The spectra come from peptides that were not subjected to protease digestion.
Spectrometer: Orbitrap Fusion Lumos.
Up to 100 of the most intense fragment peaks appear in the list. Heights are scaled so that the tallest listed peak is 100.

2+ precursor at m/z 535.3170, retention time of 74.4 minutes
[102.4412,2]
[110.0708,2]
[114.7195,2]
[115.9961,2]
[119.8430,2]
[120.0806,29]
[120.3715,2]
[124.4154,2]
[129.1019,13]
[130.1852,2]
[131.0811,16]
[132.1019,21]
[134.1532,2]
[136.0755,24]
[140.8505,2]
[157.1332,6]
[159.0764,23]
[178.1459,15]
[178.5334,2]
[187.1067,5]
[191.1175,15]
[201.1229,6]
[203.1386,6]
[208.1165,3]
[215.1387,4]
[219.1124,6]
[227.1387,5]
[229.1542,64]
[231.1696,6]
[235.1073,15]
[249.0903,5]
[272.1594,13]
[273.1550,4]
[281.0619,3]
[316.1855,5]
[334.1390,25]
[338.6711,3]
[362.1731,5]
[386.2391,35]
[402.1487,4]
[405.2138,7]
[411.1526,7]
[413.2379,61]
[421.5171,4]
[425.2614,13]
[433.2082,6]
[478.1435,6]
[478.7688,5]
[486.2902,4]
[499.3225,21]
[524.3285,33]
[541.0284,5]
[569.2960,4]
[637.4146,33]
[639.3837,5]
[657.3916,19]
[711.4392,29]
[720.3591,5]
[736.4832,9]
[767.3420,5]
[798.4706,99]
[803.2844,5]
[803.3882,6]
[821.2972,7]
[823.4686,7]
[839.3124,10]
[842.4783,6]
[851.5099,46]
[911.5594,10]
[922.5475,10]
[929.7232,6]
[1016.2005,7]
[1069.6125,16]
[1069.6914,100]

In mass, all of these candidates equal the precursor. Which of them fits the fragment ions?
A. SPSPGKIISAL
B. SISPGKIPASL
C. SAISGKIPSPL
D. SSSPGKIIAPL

Candidate C: SAISGKIPSPL.

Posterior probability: 99%
Fragment annotation:
131.0811  a2
132.1019  y1
159.0764  b2
229.1542  y2
272.1594  b3
273.1550  internal SGK
316.1855  y3
386.2391  internal ISGK
413.2379  y4
639.3837  b7-H2O
657.3916  b7
711.4392  y7
798.4706  y8
823.4686  b9-H2O
911.5594  y9